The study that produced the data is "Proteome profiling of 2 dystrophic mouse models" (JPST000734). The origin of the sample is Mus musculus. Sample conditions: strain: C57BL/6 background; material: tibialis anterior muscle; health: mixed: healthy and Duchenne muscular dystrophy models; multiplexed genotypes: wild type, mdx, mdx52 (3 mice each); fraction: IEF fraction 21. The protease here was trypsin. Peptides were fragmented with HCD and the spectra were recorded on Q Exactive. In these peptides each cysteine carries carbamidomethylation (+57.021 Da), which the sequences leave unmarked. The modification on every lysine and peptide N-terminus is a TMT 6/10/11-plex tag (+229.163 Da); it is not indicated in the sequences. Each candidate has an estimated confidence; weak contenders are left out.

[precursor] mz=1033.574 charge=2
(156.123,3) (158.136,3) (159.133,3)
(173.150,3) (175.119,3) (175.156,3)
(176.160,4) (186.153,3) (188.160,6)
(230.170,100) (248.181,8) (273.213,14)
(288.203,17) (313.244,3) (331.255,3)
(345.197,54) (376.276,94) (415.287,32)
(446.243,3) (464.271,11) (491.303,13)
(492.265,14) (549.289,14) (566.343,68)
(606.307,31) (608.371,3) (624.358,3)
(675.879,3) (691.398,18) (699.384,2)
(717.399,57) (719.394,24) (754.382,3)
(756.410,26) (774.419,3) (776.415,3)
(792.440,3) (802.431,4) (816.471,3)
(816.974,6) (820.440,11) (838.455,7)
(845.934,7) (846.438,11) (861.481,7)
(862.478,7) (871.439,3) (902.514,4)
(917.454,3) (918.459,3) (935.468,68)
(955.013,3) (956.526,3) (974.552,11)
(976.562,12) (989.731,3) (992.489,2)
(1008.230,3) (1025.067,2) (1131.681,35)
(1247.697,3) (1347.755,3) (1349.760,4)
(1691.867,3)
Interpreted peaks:
376.28 y1 +K
491.30 y2 +D
717.40 y4 +PE
1131.68 y6 +GK
566.34 y6(2+)
1347.76 y8 +TN[Deamidated]
861.48 y12(2+)
345.20 b1 +D
492.27 b2 +F
549.29 b3 +G
606.31 b4 +G
719.39 b5 +I
820.44 b6 +T
935.47 b7 +N[Deamidated]
992.49 b8 +G
1349.76 b9 +K
845.93 b12(2+) +PED
699.38 y4-H2O
802.43 b6-H2O
917.45 b7-H2O
464.27 a2
691.40 a5
792.44 a6
1025.07 p-NH3(2+)
415.29 GK internal
230.17 tag ion
846.44 b12(2+) M+1
918.46 b7-H2O M+1
Suggested sequence: DFGGITN[Deamidated]GKPEDK, probability 0.99
Modified residues: deamidation on N7 | Calculated mass: 2065.1300 Da | Share of listed intensity explained: 78% | Cleavages seen: 11 of 12 | Protein match: Complex I assembly factor ACAD9, mitochondrial (Acad9, Q8JZN5) | Protein positions: 254-266 | Order taken from the database: P10-E11